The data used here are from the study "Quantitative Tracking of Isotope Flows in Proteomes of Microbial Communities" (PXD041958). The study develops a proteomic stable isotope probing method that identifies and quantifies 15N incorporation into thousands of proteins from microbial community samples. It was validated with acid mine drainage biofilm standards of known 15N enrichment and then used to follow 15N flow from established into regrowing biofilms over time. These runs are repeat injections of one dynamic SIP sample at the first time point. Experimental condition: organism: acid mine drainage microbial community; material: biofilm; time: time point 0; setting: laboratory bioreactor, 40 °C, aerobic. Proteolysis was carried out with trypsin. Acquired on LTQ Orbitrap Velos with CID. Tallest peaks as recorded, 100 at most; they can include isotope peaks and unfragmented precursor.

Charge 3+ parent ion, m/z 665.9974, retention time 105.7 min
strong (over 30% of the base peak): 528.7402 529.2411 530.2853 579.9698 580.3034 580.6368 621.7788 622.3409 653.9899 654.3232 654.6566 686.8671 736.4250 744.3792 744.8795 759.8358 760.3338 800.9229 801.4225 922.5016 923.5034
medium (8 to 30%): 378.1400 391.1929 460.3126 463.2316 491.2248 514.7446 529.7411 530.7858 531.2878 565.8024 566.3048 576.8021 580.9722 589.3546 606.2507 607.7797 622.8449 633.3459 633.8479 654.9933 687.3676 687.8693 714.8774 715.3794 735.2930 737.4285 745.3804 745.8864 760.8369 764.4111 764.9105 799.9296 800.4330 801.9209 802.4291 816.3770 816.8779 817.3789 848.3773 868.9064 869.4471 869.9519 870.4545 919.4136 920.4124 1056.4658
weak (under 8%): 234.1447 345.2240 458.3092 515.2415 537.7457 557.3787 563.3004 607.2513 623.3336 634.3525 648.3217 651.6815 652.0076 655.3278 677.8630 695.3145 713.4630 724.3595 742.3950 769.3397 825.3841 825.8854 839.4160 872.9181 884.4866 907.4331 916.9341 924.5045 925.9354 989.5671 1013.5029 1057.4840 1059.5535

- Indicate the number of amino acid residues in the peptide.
  16 amino acid residues.

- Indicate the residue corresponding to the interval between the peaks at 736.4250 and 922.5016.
  Measured gap 186.0766 versus residue mass 186.0793: a match to tryptophan (W).

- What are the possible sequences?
  EEHLDEIAHWFEILSK
Estimated probability: 99%

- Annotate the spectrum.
  234.14 = y2, 378.14 = b3-H2O, 460.31 = y4, 491.22 = b4-H2O, 528.74 = b9-H2O++, 529.24 = b9-H2O++ 13C, 529.74 = b9-H2O++ 13C2, 530.29 = y8++, 530.79 = y8++ 13C, 531.29 = y8++ 13C2, 537.75 = b9++, 565.80 = y9++, 566.30 = y9++ 13C, 579.97 = y14+++, 580.30 = y14+++ 13C, 580.64 = y14+++ 13C2, 580.97 = y14+++ 13C3, 589.35 = y5, 606.25 = b5-H2O, 607.25 = b5-H2O 13C, 621.78 = b10-H2O++, 622.34 = y10++, 622.84 = y10++ 13C, 677.86 = y11-H2O++, 686.87 = y11++, 687.37 = y11++ 13C, 687.87 = y11++ 13C2, 695.31 = b11-H2O++, 735.29 = b6-H2O, 736.43 = y6, 737.43 = y6 13C, 744.38 = y12++, 744.88 = y12++ 13C, 745.38 = y12++ 13C2, 745.89 = y12++ 13C3, 759.84 = b12-H2O++, 760.33 = b12-H2O++ 13C, 760.84 = b12-H2O++ 13C2, 800.92 = y13++, 801.42 = y13++ 13C, 801.92 = y13++ 13C2, 802.43 = y13++ 13C3, 816.38 = b13-H2O++, 816.88 = b13-H2O++ 13C, 817.38 = b13-H2O++ 13C2, 825.38 = b13++, 825.89 = b13++ 13C, 848.38 = b7-H2O, 869.45 = y14++, 869.95 = y14++ 13C, 870.45 = y14++ 13C2, 872.92 = b14-H2O++, 919.41 = b8-H2O, 920.41 = b8-H2O 13C, 922.50 = y7, 923.50 = y7 13C, 924.50 = y7 13C2, 1056.47 = b9-H2O, 1059.55 = y8